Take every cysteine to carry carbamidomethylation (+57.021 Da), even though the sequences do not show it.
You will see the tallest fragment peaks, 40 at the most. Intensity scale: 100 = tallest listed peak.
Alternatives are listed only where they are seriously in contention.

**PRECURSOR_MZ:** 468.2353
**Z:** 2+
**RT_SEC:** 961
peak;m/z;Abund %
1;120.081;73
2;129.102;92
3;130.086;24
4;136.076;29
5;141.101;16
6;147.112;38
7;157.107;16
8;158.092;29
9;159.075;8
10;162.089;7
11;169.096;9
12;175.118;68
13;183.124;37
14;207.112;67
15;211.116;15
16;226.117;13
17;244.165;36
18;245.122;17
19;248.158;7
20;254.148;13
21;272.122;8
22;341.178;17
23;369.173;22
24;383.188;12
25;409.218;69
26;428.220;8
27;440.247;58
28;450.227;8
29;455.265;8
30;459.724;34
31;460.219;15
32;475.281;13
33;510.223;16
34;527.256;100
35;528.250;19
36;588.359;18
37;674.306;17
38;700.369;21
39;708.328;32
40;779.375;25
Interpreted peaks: 120.08 is F immonium; 141.10 is int. AP-28; 157.11 is y1-18; 158.09 is y1-17; 169.10 is int. AP; 175.12 is y1; 211.12 is b2-17; 245.12 is y2-17; 409.22 is y3; 459.72 is prec-17^2; 527.26 is b5; 708.33 is y6
Sequences that fit:
* RAPSDFSR (98%)
Modified residues: none
Calculated mass: 934.4621 Da
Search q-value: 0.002
Species: Mus musculus
Residues the ladder does not order: R1-A2, P3-D5, F6-S7

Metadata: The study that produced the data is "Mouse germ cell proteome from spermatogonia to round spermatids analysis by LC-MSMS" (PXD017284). Derived from Mus musculus. Sample details: material: male germ cells; fraction: fraction 2. The digesting enzyme was trypsin. Instrument: Q Exactive HF (fragmentation by HCD).